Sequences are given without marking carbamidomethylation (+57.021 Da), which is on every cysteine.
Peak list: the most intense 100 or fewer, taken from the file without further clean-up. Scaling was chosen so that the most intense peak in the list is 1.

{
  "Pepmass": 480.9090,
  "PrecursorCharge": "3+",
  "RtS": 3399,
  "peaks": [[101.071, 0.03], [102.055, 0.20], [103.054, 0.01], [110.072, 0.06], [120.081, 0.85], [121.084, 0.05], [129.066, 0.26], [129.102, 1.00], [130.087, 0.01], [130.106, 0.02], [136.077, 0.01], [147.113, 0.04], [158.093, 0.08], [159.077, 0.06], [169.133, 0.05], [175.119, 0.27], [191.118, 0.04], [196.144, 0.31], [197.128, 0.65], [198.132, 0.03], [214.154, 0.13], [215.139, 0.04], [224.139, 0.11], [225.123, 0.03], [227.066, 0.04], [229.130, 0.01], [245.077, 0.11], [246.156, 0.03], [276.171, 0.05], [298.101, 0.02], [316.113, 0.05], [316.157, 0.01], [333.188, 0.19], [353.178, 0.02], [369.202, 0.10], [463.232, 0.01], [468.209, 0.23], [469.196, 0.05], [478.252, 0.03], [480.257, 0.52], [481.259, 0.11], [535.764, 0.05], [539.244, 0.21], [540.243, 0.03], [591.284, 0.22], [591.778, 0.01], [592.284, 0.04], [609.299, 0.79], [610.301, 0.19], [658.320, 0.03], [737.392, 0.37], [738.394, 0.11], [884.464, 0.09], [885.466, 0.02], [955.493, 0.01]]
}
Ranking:
- QIEDAFKEFSAR [99%]
PTMs: none
Theoretical neutral mass: 1439.7045 Da
Precursor error: +0.5 ppm
Matched intensity: 61%
Backbone bonds with an ion: 8 of 11
Protein match: V-type proton ATPase subunit F (VHA-F, Q9ZQX4)
Residues: 54-65
Organism: Arabidopsis thaliana
Measured neutral mass: 1439.705 Da
Residues whose order the peaks leave open: Q1-E3, E8-F9
Annotated peaks: {"101.071": "a1", "102.055": "immonium E", "120.081": "immonium F", "121.084": "immonium F M+1", "158.093": "y1-17", "159.077": "internal SA", "175.119": "y1", "214.154": "a2", "224.139": "b2-18", "225.123": "b2-17", "227.066": "internal ED-18", "229.130": "y2-17", "245.077": "internal ED", "246.156": "y2", "276.171": "internal FK", "298.101": "internal EDA-18", "316.113": "internal EDA", "316.157": "y3-17", "333.188": "y3", "353.178": "b3-18", "369.202": "y6^2+", "463.232": "y4-17", "468.209": "b4-18", "469.196": "b4-17", "478.252": "y8^2+", "535.764": "y9^2+", "539.244": "b5-18", "540.243": "b5-18 M+1", "591.284": "y5-18", "591.778": "y10-17^2+", "592.284": "y5-18 M+1", "609.299": "y5", "610.301": "y5 M+1", "737.392": "y6", "738.394": "y6 M+1", "884.464": "y7", "885.466": "y7 M+1", "955.493": "y8"}

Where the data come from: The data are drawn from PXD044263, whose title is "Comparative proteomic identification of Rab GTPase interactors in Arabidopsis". Sampled organism(s): Arabidopsis thaliana. Protein digestion was performed with trypsin. These spectra were measured on Q Exactive.